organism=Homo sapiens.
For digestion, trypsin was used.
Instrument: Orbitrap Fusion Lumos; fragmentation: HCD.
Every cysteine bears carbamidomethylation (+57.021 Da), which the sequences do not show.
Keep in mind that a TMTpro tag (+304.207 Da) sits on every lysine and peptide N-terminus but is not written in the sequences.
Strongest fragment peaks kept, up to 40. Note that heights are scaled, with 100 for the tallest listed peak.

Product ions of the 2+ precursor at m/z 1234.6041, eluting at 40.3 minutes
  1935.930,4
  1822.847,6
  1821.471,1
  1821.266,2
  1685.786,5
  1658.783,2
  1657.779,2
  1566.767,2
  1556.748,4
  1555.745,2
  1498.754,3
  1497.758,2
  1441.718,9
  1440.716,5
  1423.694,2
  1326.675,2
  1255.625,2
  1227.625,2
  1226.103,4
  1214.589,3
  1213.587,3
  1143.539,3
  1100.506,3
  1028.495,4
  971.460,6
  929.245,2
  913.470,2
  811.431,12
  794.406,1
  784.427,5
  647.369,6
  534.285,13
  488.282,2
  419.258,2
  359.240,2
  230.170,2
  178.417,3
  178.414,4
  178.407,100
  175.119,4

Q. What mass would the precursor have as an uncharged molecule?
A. The calculation (m/z − 1.00728) × 2 returns 2467.194 Da.

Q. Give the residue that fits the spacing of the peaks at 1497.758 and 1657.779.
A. The gap amounts to 160.021; the matching residue is cysteine (C) with carbamidomethylation at residue mass 160.031.

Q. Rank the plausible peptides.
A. {"NDIHEDNLLECPPEELAR": "99%"}

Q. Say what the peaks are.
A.
  175.119 y1
  359.240 y3
  488.282 y4
  811.431 y7
  971.460 y8
  1100.506 y9
  1213.587 y10
  1326.675 y11
  1440.716 y12
  1555.745 y13
  419.258 b1
  534.285 b2
  647.369 b3
  784.427 b4
  913.470 b5
  1028.495 b6
  1255.625 b8
  1497.758 b10
  1657.779 b11
  794.406 y7-NH3
  1423.694 y12-NH3
  1227.625 a8
  1226.103 precursor-NH3 2+
  1214.589 y10 13C
  1441.718 y12 13C
  1498.754 b10 13C
  1658.783 b11 13C

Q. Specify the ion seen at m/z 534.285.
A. mz=534.285; ion=b2; description=the first 2 residues (ND), charge 1+

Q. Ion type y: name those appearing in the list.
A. y1, y3, y4, y7, y8, y9, y10, y11, y12 and y13.